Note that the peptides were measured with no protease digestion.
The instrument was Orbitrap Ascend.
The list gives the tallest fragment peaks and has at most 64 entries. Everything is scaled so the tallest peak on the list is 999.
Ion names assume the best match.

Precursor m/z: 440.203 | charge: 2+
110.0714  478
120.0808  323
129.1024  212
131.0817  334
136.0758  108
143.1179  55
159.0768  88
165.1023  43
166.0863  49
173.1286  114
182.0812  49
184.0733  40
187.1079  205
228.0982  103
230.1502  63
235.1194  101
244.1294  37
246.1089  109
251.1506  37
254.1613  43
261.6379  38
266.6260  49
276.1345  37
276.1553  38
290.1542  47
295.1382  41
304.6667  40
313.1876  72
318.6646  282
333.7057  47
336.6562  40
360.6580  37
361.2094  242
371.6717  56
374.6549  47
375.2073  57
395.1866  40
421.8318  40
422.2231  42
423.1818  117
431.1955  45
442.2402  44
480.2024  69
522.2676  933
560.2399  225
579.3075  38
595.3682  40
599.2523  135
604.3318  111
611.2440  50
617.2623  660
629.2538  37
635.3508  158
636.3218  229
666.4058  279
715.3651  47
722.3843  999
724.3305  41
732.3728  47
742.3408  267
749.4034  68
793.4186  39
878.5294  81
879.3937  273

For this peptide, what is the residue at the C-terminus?
Leucine or isoleucine, symbol L/I.

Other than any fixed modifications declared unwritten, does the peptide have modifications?
No modifications to list.

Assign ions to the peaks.
- y7, 742.3408
- y7 2+, 371.6717
- b2 +HP, 235.1194
- b4 +GM, 423.1818
- b5 +H, 560.2399
- b6 +G, 617.2623
- b7 2+ +M, 374.6549
- b6-H2O, 599.2523
- a4, 395.1866
- precursor-H2O 2+, 431.1955
- precursor, 879.3937
- internal PGMHG, 480.2024
- internal PGMHGM, 611.2440
- immonium H, 110.0714

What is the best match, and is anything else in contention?
HPGMHGML
Posterior probability: 99%